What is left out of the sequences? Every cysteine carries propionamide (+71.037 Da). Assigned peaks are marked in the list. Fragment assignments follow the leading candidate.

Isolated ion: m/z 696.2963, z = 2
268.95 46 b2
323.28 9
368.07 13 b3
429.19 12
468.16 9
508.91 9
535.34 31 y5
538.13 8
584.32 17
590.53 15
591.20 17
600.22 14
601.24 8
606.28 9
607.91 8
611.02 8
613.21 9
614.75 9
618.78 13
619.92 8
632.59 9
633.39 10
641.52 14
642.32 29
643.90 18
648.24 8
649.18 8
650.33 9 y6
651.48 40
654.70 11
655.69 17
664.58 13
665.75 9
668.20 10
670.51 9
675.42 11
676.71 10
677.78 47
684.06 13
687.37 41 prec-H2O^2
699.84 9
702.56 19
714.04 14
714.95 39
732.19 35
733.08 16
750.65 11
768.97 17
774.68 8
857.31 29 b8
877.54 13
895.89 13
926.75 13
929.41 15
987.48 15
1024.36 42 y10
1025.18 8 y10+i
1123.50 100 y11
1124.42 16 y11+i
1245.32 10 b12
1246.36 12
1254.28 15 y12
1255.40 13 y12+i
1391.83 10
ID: HMVEGSTDGAMEK
Probability correct: 0.99
Mods: none
Molecular formula: C55H90N16O22S2
Mass error: -5.5 ppm
Intensity explained: 34%
Bonds covered: 6 of 12
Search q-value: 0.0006
Protein: Desulfoferrodoxin (Defa_01790, A0ABQ0E4V9)
Protein positions: 36-48
Protein's organism: Desulfovibrio falkowii
Observed mass: 1390.578 Da

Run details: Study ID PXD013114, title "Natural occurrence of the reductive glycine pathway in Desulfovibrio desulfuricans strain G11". Biological source: Desulfovibrio falkowii. Experimental condition: strain: G11 (DSM 7057); material: cells; medium: heterotrophic (acetate/H2/CO2/sulphate); time: late exponential phase. Protein digestion was performed with trypsin. Fragmentation was carried out by CID, with LTQ Orbitrap as the instrument. Fragments were measured at unit resolution, so match them within 0.5 m/z.